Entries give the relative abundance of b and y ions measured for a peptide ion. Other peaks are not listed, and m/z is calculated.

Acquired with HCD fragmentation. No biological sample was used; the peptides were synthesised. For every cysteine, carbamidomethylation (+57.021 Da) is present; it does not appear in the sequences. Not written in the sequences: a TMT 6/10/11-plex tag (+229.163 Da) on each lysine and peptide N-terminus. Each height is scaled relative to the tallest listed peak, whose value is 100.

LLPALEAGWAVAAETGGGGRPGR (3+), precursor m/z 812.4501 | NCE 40
[175.1190, 12] y1
[232.1404, 1] y2
[300.1722, 1] y6++
[328.6830, 2] y7++
[329.1932, 33] y3
[343.2543, 80] b1
[357.1937, 5] y8++
[407.7176, 16] y9++
[456.3383, 75] b2
[472.2389, 4] y10++
[507.7574, 7] y11++
[543.2759, 10] y12++
[553.3911, 3] b3
[592.8102, 9] y13++
[599.3372, 3] y6
[624.4282, 54] b4
[628.3287, 8] y14++
[656.3587, 3] y7
[713.3801, 9] y8
[721.3684, 4] y15++
[737.5123, 42] b5
[749.8791, 6] y16++
[785.3976, 18] y17++
[814.4278, 18] y9
[849.9189, 5] y18++
[866.5549, 34] b6
[906.4610, 4] y19++
[937.5920, 21] b7
[941.9796, 5] y20++
[943.4704, 10] y10
[990.5059, 51] y21++
[994.6135, 100] b8
[1014.5075, 18] y11
[1047.0480, 14] y22++
[1054.0785, 3] b20++
[1085.5447, 22] y12
[1131.1156, 3] b22++
[1180.6927, 7] b9
[1184.6130, 10] y13
[1251.7299, 10] b10
[1255.6501, 10] y14
[1350.7983, 2] b11
[1498.7510, 4] y16
[1569.7881, 2] y17

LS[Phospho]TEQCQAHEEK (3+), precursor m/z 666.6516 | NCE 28
[343.2543, 15] b1
[376.2757, 38] y1
[386.2136, 100] y4++
[421.7321, 26] y5++
[485.7614, 7] y6++
[505.3183, 76] y2
[510.2526, 9] b2
[565.7767, 21] y7++
[611.3003, 9] b3
[629.8060, 15] y8++
[682.7970, 23] b9++
[694.3273, 10] y9++
[740.3429, 16] b4
[744.8511, 30] y10++
[747.3183, 20] b10++
[771.4199, 64] y4
[811.8396, 7] b11++
[842.4570, 26] y5
[868.4015, 22] b5
[970.5155, 5] y6
[1028.4321, 6] b6
[1130.5461, 12] y7
[1156.4907, 7] b7
[1227.5278, 18] b8

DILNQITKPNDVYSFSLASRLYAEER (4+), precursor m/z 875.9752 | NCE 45
[175.1190, 67] y1
[304.1616, 63] y2
[345.1971, 100] b1
[433.2041, 3] y3
[458.2812, 66] b2
[468.7485, 1] y7++
[504.2412, 8] y4
[510.2633, 1] y13+++
[512.2645, 1] y8++
[571.3653, 45] b3
[604.3251, 1] y10++
[667.3046, 12] y5
[685.4082, 49] b4
[692.9318, 20] b8++
[721.3754, 3] y12++
[764.8914, 3] y13++
[780.3887, 15] y6
[798.4797, 3] b10++
[813.4668, 57] b5
[825.4341, 2] y19+++
[846.4230, 4] y14++
[855.9932, 26] b11++
[895.9572, 18] y15++
[905.5273, 6] b12++
[926.5508, 17] b6
[936.4897, 2] y7
[953.4707, 3] y16++
[977.5118, 2] y23+++
[987.0590, 2] b13++
[1027.5985, 11] b7
[1030.5751, 2] b14++
[1059.0186, 15] y18++
[1094.5588, 3] y9
[1147.6252, 3] b16++
[1288.1714, 2] y20++

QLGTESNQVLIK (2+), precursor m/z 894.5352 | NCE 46
[358.2288, 100] b1
[376.2757, 46] y1
[471.3128, 28] b2
[472.3105, 3] y6++
[489.3598, 18] y2
[528.3343, 25] b3
[602.4438, 11] y3
[629.3820, 17] b4
[701.5123, 3] y4
[758.4246, 22] b5
[845.4566, 10] b6
[959.4995, 18] b7
[1087.5581, 10] b8
[1186.6266, 2] b9